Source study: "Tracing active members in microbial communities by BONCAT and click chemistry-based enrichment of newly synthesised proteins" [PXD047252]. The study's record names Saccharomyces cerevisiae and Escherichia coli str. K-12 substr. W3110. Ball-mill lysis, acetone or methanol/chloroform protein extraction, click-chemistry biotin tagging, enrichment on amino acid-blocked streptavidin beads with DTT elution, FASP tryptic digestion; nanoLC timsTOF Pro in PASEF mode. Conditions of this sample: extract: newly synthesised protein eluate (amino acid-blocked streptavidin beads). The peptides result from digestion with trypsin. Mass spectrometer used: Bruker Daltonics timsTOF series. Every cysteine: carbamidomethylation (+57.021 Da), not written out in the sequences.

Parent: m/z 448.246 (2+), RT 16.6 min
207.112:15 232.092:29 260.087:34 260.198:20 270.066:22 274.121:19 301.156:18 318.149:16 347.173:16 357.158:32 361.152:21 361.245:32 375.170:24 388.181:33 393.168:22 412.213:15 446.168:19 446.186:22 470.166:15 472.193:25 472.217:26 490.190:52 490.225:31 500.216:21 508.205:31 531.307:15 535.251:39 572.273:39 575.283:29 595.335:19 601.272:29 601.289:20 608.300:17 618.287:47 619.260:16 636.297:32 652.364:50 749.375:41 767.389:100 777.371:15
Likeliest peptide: KDGSFTIK
Probability: 0.99
Chemical formula: C40H66N10O13
Calculated monoisotopic mass: 894.4811 Da
Matched intensity: 44%
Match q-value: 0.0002
From protein: Uronate isomerase (uxaC, Q8XAI7)
Position in protein: 172-179
Observed mass: 894.477 Da
Order taken from the database: none
Fragment assignments:
y2: 260.198
y3: 361.245
y5: 595.335
y6: 652.364
y7: 767.389
b3: 301.156
b4: 388.181
b5: 535.251
b6: 636.297
b7: 749.375
b6-H2O: 618.287
b6-NH3: 619.260
a6: 608.300
int(DGS): 260.087